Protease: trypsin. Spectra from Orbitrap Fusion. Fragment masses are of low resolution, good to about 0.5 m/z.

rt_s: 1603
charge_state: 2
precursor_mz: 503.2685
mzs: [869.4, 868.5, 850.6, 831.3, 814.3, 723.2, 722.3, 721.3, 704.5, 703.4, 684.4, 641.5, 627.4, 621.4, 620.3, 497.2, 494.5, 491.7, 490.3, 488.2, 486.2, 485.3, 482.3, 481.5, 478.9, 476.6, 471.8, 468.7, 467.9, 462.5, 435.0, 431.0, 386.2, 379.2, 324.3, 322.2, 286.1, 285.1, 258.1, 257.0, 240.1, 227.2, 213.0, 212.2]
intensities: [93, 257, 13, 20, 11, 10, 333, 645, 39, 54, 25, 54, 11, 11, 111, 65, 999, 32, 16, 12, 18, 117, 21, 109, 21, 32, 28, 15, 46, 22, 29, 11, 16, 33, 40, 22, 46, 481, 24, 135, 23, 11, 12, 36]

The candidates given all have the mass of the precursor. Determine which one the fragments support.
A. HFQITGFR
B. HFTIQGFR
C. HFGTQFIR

Answer: B, HFTIQGFR.

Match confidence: 99%
Marked peaks:
| m/z | ion |
|---|---|
| 494.5 | precursor-H2O++ |
| 721.3 | y6 |
| 285.1 | b2 |
| 722.3 | y6 isotope |
| 868.5 | y7 |
| 257.0 | a2 |
| 620.3 | y5 |
| 869.4 | y7 isotope |
| 703.4 | y6-H2O |
| 379.2 | y3 |
| 684.4 | b6 |
| 322.2 | y2 |
| 621.4 | y5 isotope |